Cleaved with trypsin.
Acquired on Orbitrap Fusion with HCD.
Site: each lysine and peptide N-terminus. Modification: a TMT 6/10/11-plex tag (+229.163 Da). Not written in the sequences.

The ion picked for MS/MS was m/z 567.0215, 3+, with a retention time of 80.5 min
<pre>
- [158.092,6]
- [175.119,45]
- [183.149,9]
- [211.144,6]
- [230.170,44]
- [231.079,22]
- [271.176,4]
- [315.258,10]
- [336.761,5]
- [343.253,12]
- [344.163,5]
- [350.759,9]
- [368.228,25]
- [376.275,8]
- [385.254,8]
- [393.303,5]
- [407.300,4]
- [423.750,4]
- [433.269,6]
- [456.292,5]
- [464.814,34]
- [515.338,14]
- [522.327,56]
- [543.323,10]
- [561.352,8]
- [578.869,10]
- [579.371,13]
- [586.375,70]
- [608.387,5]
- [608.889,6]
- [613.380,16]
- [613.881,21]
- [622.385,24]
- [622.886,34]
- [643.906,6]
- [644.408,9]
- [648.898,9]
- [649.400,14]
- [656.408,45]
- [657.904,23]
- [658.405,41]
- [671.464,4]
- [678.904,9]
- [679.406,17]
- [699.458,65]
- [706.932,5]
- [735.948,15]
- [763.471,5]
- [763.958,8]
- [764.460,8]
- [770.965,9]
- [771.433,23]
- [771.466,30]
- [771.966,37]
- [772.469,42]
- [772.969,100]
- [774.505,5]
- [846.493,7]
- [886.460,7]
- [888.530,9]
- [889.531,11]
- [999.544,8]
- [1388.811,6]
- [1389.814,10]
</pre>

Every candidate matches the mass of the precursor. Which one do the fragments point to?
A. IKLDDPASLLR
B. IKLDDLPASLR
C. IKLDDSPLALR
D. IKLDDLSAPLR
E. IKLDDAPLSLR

D, sequence IKLDDLSAPLR.

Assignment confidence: 0.99
What each peak is: int KLD (586.375); b5^2+ (522.327); y1 (175.119); y6 (656.408); tag ion (230.170); b4^2+ (464.814); b7^2+ isotope (622.886); y3-17 (368.228); b7^2+ (622.385); b8^2+ (657.904); y7 (771.433); b7-18^2+ isotope (613.881); b7-18^2+ (613.380); b8-18^2+ isotope (649.400); b6^2+ isotope (579.371); b1 (343.253); a1 (315.258); y5 (543.323); b6^2+ (578.869); b2^2+ (350.759); y10^2+ (678.904); b8-18^2+ (648.898); y3 (385.254); y9 (999.544); y8 (886.460); y1-17 (158.092); y4 (456.292); b3^2+ (407.300); y2-17 (271.176)